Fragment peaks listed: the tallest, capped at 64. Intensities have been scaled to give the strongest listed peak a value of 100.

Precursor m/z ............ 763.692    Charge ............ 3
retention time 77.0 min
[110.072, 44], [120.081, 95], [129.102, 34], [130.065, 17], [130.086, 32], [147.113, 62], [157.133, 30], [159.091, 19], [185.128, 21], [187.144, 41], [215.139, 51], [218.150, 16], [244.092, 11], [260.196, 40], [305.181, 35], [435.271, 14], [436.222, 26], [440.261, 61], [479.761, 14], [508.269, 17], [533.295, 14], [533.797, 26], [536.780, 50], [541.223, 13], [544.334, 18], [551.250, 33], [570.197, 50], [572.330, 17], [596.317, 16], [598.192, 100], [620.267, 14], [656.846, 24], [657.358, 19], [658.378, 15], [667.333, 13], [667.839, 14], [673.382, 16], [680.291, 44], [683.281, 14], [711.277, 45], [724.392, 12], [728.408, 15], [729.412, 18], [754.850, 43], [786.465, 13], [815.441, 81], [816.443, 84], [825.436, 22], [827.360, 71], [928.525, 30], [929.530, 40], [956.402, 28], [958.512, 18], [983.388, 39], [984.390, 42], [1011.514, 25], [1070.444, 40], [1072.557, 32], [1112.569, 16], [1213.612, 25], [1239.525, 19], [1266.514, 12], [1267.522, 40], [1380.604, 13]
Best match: ALLHHTLGDGGFNEFEDMSAK, 99%
Molecular formula: C100H149N27O33S; Theoretical neutral mass: 2288.0532 Da; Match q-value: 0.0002; Stretches of unproven order: A1-L2, L3-H4, G8-D9
Annotation:
147.113,y1
218.150,y2
305.181,y3
436.222,y4
551.250,y5
680.291,y6
827.360,y7
956.402,y8
1070.444,y9
185.128,b2
435.271,b4
572.330,b5
673.382,b6
786.465,b7
958.512,b9
479.761,b9²⁺
508.269,b10²⁺
1072.557,b11
536.780,b11²⁺
667.333,b13²⁺
129.102,y1-H2O
130.086,y1-NH3
157.133,a2
544.334,a5
110.072,imm H
120.081,imm F
667.839,b13²⁺ isotope

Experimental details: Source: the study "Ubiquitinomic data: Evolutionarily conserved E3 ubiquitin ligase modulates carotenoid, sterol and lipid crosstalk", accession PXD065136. Sample origin: Phaffia rhodozyma. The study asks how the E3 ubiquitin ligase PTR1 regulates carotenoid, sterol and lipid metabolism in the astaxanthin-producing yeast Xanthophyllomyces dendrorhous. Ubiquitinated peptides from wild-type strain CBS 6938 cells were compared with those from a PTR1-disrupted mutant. Experimental condition: strain: CBS 6938; material: cells; time: 12 h culture; extract: K-ε-GG ubiquitin remnant peptide enrichment. The protease here was trypsin. Acquisition: HCD on Q Exactive HF-X.